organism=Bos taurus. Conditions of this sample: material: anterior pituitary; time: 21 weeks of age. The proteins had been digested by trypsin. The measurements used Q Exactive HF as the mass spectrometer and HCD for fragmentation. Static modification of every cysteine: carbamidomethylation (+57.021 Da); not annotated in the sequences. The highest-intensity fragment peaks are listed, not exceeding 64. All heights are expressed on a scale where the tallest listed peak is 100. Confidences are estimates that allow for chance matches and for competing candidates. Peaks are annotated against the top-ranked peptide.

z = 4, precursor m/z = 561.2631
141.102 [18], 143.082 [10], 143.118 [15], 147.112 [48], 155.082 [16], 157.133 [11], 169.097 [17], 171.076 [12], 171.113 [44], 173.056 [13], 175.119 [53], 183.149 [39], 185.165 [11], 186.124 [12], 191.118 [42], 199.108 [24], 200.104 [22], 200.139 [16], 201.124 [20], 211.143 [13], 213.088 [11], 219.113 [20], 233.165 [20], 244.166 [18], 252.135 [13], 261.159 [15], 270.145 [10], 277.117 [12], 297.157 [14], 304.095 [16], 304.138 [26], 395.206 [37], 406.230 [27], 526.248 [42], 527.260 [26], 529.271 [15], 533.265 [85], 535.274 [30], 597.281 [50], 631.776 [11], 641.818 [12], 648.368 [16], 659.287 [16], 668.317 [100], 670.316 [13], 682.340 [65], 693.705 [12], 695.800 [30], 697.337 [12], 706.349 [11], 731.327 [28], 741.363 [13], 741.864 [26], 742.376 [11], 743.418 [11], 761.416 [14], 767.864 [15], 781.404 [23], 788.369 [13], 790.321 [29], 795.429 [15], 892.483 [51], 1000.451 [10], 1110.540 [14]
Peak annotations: y1 (175.119); y3 (395.206); y4 (526.248); y5 (597.281); y6 (668.317); y7 (781.404); b2 (173.056); b12^2+ (631.776); b13^2+ (695.800); b14^2+ (731.327)
Possible identities:
#1 DGSGSVEHHELNQAIAAMGYR [very likely]
Modifications: none | Share of listed intensity explained: 26% | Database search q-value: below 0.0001 | From protein: Grancalcin (GCA, F1N7I6) | Position in protein: 118-138 | Taxon: Bos taurus | Precursor neutral mass: 2241.023 Da | Stretches of unproven order: D1-G2, S3-N12, G19-Y20
Looks chimeric with: FADTHSMPLFETSAK (3+, m/z 561.27): y1 (147.112); b2 (219.113); y4 (406.230); y5 (535.274); y6 (682.340); b7 (790.321); y7 (795.429); y8 (892.483); b9 (1000.451)